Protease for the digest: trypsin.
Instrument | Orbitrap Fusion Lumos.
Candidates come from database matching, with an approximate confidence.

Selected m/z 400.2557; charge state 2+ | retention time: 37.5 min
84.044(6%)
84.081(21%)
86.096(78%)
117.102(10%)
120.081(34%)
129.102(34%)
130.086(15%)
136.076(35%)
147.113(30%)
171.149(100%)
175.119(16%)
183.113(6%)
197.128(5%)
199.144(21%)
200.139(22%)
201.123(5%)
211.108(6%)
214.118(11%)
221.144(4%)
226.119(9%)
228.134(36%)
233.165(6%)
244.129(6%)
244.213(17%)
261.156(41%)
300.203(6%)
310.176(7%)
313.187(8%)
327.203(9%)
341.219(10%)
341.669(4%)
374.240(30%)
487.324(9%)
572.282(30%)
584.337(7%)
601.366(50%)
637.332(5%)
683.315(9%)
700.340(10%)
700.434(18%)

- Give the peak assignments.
  * 147.113 = y1 +K
* 261.156 = y2 +N
* 374.240 = y3 +I
* 487.324 = y4 +I
* 601.366 = y5 +N
* 700.434 = y6 +V
* 199.144 = b2 +VV
* 313.187 = b3 +N
* 129.102 = y1-H2O
* 130.086 = y1-NH3
* 244.129 = y2-NH3
* 584.337 = y5-NH3
* 171.149 = a2
* 200.139 = internal NI-CO
* 214.118 = internal VN
* 228.134 = internal NI
* 327.203 = internal VNI
* 341.219 = internal NII
* 84.081 = imm K-NH3
* 86.096 = imm L/I

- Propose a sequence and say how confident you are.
  1) VVNIINK (confidence 99%)

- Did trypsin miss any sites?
  Zero missed sites.